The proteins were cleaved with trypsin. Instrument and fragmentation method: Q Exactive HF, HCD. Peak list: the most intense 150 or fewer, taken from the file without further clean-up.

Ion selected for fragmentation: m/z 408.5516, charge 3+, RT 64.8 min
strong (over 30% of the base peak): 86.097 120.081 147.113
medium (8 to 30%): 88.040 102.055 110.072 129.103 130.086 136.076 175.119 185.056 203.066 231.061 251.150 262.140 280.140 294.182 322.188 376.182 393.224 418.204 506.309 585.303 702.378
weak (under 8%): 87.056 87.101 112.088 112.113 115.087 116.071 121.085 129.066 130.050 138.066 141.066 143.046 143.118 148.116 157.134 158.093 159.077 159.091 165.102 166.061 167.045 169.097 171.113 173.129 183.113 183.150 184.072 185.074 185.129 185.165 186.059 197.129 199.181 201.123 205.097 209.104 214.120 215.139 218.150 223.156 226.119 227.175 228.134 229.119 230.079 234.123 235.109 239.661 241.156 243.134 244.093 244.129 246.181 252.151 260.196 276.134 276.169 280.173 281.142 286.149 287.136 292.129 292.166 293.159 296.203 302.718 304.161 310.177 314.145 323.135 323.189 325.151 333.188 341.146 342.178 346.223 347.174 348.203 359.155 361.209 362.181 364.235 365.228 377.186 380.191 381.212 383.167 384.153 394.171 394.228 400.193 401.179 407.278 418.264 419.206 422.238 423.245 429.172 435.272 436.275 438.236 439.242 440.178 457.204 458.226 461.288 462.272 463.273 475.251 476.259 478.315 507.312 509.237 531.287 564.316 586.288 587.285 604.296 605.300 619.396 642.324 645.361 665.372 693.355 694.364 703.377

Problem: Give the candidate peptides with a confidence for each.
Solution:
- ALHLEELNER - almost certain, 99%

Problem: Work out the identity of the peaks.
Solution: 86.097 [immonium L/I]; 87.056 [immonium N]; 87.101 [immonium L/I isotope]; 102.055 [immonium E]; 110.072 [immonium H]; 112.088 [immonium R-NH3]; 157.134 [a2]; 158.093 [y1-NH3]; 175.119 [y1]; 185.129 [b2]; 286.149 [y2-H2O]; 287.136 [y2-NH3]; 304.161 [y2]; 322.188 [b3]; 323.189 [b3 isotope]; 347.174 [y8+++]; 362.181 [int(HLE-H2O)]; 364.235 [int(LHL)]; 380.191 [int(HLE)]; 400.193 [y3-H2O]; 401.179 [y3-NH3]; 407.278 [a4]; 418.204 [y3]; 419.206 [y3 isotope]; 435.272 [b4]; 436.275 [b4 isotope]; 509.237 [int(HLEE)]; 531.287 [y4]; 564.316 [b5]; 642.324 [y5-H2O]; 693.355 [b6]; 694.364 [b6 isotope]